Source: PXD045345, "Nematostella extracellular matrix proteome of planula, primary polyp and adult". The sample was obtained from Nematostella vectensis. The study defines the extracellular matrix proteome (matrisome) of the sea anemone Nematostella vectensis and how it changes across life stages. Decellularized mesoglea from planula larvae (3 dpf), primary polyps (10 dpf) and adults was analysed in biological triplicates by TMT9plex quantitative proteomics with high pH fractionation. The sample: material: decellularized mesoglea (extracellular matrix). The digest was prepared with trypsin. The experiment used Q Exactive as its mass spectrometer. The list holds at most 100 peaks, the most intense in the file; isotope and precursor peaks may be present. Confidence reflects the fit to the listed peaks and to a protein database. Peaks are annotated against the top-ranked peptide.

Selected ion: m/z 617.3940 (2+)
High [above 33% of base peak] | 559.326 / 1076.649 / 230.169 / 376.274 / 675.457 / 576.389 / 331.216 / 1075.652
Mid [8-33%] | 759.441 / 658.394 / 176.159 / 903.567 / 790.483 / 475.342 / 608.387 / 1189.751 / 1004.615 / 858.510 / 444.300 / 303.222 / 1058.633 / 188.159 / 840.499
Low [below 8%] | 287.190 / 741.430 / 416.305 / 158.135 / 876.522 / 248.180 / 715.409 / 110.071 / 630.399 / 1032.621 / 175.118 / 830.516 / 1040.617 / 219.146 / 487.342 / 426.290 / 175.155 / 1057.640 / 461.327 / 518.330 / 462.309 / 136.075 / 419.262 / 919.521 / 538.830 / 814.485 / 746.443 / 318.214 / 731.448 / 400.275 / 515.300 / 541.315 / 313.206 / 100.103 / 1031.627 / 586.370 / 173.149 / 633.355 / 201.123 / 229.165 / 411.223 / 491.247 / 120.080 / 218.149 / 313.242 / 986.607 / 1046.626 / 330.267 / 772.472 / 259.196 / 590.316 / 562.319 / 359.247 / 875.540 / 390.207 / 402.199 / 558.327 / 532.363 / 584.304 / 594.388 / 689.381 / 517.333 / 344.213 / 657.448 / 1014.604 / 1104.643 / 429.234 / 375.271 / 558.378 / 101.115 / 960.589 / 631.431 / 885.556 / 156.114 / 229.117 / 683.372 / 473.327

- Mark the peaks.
  201.123 is internal VT | 229.117 is internal LD | 230.169 is cleaved tag | 303.222 is a1 | 331.216 is b1 | 359.247 is y1-NH3 | 376.274 is y1 | 416.305 is a2 | 426.290 is b2-H2O | 429.234 is internal LDVT | 444.300 is b2 | 475.342 is y2 | 541.315 is b3-H2O | 558.378 is y3-H2O | 559.326 is b3 | 576.389 is y3 | 608.387 is prec-H2O++ | 630.399 is a4 | 657.448 is y4-H2O | 658.394 is b4 | 675.457 is y4 | 731.448 is a5 | 741.430 is b5-H2O | 759.441 is b5 | 772.472 is y5-H2O | 790.483 is y5 | 830.516 is a6 | 840.499 is b6-H2O | 858.510 is b6 | 885.556 is y6-H2O | 903.567 is y6

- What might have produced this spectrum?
  [TMT6plex]-TLDVTVK[TMT6plex]
Confidence: 99%

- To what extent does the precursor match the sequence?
  That is an error of -0.9 ppm, since the calculated m/z is 617.3946.

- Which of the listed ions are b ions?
  b1, b2, b3, b4, b5 and b6.

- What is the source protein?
  Uncharacterized protein (NEMVEDRAFT_v1g247335, A7STM9), residues 714 to 720.